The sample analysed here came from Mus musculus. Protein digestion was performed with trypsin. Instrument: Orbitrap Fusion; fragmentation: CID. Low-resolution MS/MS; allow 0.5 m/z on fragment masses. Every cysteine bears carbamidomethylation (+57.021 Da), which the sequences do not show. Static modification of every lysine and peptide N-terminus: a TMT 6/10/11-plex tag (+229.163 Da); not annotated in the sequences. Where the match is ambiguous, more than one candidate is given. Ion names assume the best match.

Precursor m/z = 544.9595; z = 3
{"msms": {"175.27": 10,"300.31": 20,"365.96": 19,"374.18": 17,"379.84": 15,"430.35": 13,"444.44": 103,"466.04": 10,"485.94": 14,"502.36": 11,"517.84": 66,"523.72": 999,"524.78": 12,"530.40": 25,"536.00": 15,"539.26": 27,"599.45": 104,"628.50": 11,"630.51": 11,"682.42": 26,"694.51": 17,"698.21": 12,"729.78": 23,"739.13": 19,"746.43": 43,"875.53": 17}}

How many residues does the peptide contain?
The peptide is 12 residues long.

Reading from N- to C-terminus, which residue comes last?
R (arginine).

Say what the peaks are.
* 444.44 = b6++
* 517.84 = b7++
* 539.26 = p-H2O+++
* 599.45 = y5+
* 729.78 = b11++
* 746.43 = y6+

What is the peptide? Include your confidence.
RASTIEM[Oxidation]PQQAR
Match confidence: 0.99

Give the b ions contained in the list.
b6, b7 and b11.

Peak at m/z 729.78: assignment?
For m/z 729.78, the assignment is b11++: the first 11 residues (RASTIEMPQQA), charge 2+.